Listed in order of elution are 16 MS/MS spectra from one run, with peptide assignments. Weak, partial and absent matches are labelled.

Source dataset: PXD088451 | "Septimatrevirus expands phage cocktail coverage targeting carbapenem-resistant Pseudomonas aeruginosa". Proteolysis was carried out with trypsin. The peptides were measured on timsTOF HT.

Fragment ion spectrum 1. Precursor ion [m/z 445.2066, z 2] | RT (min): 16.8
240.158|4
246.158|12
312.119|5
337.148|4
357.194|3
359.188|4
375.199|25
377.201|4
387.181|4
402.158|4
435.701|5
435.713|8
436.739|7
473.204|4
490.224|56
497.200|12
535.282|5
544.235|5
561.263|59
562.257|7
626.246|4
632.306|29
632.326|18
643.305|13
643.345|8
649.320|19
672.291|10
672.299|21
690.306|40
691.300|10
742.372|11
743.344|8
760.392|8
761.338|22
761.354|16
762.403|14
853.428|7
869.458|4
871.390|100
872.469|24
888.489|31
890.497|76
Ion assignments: 246.158 y2, 375.199 y3, 490.224 y4, 561.263 y5, 690.306 y6, 761.338 y7, 357.194 y3-H2O, 473.204 y4-NH3, 544.235 y5-NH3, 672.291 y6-H2O, 337.148 y6-NH3(2+), 312.119 b3-NH3, 497.200 b5-H2O, 626.246 b6-H2O
Candidate peptides:
* QAEADEAR: 99%
Mods: none; Intensity explained: 36%; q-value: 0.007; Precursor neutral mass: 888.399 Da

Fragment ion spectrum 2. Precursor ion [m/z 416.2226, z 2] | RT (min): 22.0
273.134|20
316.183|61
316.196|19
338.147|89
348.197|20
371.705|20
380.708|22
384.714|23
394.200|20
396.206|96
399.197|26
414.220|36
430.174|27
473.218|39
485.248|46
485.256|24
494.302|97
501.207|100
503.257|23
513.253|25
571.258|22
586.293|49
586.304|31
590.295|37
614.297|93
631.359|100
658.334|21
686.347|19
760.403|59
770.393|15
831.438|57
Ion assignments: 494.302 y4, 631.359 y5, 316.183 y5(2+), 760.403 y6, 380.708 y6(2+), 338.147 b3, 501.207 b4, 614.297 b5, 371.705 y6-H2O(2+), 473.218 a4, 586.304 a5, 831.438 p, 348.197 YLA internal, 430.174 EHY internal, 485.256 HYLA internal
Candidate peptides:
* AEHYLAK: 80%
Precursor neutral mass: 830.431 Da

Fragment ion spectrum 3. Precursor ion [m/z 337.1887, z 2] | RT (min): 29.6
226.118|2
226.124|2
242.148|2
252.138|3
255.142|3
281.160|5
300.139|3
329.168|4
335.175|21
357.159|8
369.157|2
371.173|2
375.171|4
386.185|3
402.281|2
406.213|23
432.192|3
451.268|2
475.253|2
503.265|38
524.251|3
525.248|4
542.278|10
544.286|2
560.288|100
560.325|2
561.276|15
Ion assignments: 335.175 y3, 406.213 y4, 503.265 y5, 252.138 y5(2+), 560.288 y6, 226.118 GPA internal, 300.139 PAM internal, 357.159 GPAM internal
Candidate peptides:
* IGPAMGK: 85%
Mods: none; Intensity explained: 74%; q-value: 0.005; Protein match: Internal (Core) protein (A0A6M4B765); Precursor neutral mass: 672.363 Da

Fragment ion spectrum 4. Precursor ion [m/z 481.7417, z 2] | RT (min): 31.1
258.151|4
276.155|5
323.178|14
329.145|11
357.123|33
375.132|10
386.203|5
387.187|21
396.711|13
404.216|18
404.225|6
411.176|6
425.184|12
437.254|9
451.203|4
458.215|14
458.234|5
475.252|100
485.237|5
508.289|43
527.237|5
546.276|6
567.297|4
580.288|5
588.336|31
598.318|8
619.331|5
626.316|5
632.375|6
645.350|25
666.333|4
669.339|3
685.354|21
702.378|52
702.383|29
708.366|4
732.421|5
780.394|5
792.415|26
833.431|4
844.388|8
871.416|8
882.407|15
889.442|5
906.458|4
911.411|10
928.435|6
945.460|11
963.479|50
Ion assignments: 276.155 y2, 404.216 y3, 475.252 y4, 588.336 y5, 702.378 y6, 375.132 b3, 386.203 y3-H2O, 387.187 y3-NH3, 685.354 y6-NH3, 357.123 b3-H2O, 329.145 AQE internal
Candidate peptides:
* EMNIAQEK: 90%
Mods: none; Intensity explained: 43%; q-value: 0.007; Precursor neutral mass: 961.469 Da

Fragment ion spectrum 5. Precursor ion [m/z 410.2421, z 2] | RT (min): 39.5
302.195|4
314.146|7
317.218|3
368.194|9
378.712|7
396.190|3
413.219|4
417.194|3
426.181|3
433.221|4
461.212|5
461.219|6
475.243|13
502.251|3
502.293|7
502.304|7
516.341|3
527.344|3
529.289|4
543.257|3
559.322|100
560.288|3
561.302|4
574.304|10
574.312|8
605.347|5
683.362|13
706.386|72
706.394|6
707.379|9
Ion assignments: 317.218 y3, 502.293 y5, 559.322 y6, 706.386 y7, 574.304 b6, 314.146 GGQA internal
Candidate peptides:
* LFGGQAVK: 85%
Mods: none; Intensity explained: 60%; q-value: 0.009; Precursor neutral mass: 818.470 Da

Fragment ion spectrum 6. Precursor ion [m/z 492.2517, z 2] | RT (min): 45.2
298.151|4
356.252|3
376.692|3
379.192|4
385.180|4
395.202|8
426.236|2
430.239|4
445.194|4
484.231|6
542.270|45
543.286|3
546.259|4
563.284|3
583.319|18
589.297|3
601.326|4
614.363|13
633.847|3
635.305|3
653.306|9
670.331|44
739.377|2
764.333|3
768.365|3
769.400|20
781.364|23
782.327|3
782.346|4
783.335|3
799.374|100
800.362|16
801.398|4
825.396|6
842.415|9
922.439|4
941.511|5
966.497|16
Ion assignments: 395.202 y3, 542.270 y4, 670.331 y5, 799.374 y6, 589.297 b5, 653.306 y5-NH3, 781.364 y6-H2O, 782.346 y6-NH3
Candidate peptides:
* AIEQFGYR: 90%
Mods: none; Intensity explained: 57%; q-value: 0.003; Precursor neutral mass: 982.489 Da

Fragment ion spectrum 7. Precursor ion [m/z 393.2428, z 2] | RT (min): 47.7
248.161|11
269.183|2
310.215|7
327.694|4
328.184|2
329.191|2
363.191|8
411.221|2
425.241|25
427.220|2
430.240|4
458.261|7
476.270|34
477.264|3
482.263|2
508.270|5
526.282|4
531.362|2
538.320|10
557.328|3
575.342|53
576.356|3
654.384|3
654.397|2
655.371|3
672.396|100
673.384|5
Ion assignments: 248.161 y2, 363.191 y3, 476.270 y4, 575.342 y5, 672.396 y6, 310.215 b3, 538.320 b5, 458.261 y4-H2O, 557.328 y5-H2O, 654.384 y6-H2O, 655.371 y6-NH3, 327.694 y6-H2O(2+), 328.184 y6-NH3(2+), 425.241 PVLD internal
Candidate peptides:
* LPVLDTK: 90%
Mods: none; Intensity explained: 88%; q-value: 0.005; Precursor neutral mass: 784.471 Da

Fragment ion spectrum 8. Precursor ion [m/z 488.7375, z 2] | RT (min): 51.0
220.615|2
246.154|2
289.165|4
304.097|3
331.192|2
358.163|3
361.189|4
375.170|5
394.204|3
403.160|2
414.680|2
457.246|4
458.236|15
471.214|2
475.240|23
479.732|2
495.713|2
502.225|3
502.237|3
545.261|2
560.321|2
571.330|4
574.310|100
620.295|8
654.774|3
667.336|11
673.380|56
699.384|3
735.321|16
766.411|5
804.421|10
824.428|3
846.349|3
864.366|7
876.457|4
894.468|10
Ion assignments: -
Candidate peptides: no confident match
Precursor neutral mass: 975.460 Da

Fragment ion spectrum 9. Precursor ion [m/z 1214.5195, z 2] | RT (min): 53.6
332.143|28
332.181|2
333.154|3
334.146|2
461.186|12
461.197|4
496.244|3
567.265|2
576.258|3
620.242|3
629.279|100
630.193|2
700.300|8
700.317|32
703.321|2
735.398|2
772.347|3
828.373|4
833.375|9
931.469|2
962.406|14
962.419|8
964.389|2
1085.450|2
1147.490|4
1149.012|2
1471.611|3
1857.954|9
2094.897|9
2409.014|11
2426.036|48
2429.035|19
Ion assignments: -
Candidate peptides: no confident match
Precursor neutral mass: 2427.024 Da

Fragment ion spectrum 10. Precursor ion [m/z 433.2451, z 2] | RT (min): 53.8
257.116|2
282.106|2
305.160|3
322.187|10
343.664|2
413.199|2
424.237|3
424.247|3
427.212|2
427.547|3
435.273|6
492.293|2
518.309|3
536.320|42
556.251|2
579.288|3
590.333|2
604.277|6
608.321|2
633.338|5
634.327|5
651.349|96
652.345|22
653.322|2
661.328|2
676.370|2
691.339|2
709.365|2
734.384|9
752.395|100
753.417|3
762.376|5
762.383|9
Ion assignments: 322.187 y2, 435.273 y3, 536.320 y4, 651.349 y5, 752.395 y6, 305.160 y2-NH3, 518.309 y4-H2O, 633.338 y5-H2O, 734.384 y6-H2O, 424.237 p-H2O(2+)
Candidate peptides:
* LTDTLFR: 98%
Mods: none; Intensity explained: 76%; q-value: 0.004; Precursor neutral mass: 864.476 Da

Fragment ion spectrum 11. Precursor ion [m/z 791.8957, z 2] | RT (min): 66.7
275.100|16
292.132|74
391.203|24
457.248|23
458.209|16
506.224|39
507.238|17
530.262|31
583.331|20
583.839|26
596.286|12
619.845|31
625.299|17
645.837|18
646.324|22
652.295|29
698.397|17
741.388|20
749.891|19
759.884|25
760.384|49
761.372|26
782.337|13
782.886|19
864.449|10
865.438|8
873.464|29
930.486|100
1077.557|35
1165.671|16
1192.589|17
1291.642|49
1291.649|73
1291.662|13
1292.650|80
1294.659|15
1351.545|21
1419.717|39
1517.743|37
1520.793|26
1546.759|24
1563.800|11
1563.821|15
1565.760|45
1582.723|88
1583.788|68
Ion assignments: -
Candidate peptides: no peptide assigned
Precursor neutral mass: 1581.777 Da

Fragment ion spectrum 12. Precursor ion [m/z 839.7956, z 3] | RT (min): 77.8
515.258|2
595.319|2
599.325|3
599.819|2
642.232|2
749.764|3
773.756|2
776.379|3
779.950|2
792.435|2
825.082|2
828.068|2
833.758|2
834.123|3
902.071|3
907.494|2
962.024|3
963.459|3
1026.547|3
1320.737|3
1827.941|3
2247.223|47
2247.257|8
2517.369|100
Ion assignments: 599.325 y10(2+), 962.024 y17(2+), 2247.223 y20, 792.435 y22(3+), 595.319 b7, 907.494 b10, 1320.737 b14, 1026.547 y8-NH3, 834.123 p-NH3(3+), 2517.369 p
Candidate peptides:
* AAGAPVQVNVGKIDPGQQIIAEWR: 60%
Precursor neutral mass: 2516.365 Da

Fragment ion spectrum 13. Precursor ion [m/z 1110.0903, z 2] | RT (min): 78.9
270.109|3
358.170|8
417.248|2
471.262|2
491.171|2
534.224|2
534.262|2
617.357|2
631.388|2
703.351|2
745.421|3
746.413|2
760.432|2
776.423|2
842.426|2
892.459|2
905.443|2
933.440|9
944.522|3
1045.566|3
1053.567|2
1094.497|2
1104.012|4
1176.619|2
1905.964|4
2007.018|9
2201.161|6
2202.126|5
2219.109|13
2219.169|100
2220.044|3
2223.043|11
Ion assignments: 417.248 y3, 617.357 y5, 745.421 y6, 944.522 y8, 1045.566 y9, 1905.964 y18, 2007.018 y19, 631.388 b6, 746.413 b7, 842.426 b8-H2O, 2219.169 p
Candidate peptides:
* LVTGLFDNSAGVTQAQSLEIR: 90%
Mods: none; Intensity explained: 61%; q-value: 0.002; Precursor neutral mass: 2218.166 Da

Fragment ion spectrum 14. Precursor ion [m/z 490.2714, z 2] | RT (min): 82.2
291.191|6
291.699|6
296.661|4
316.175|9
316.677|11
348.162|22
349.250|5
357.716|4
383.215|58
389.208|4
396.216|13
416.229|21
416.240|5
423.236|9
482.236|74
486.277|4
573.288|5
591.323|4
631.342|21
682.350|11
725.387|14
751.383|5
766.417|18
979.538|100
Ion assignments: -
Candidate peptides: no peptide assigned
Precursor neutral mass: 978.528 Da

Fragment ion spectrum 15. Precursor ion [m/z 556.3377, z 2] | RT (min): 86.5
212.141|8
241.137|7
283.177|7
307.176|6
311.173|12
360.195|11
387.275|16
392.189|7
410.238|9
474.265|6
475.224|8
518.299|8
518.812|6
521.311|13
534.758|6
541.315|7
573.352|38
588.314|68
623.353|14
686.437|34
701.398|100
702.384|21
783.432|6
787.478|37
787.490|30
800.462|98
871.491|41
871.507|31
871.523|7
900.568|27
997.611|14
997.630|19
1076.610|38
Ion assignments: 387.275 y3, 573.352 y4, 686.437 y5, 787.478 y6, 900.568 y7, 997.611 y8, 307.176 b3-H2O, 521.311 b5-H2O
Candidate peptides:
* NPLTLWVLR: 99%
Mods: none; Intensity explained: 24%; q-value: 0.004; Precursor neutral mass: 1110.661 Da

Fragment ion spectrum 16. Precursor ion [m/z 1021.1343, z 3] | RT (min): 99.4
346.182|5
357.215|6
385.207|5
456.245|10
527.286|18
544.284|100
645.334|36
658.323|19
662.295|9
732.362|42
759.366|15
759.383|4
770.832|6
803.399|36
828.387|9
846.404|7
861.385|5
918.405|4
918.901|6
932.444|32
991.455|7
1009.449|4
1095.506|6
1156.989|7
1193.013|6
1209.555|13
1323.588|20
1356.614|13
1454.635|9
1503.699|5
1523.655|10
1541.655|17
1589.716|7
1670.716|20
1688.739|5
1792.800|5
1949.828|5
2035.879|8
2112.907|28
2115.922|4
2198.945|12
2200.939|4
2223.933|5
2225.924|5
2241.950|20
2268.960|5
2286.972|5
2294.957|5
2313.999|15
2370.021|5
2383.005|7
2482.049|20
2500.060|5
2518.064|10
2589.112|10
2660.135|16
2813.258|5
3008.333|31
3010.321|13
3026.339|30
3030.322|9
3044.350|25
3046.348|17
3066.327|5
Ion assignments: -
Candidate peptides: unidentified
Precursor neutral mass: 3060.381 Da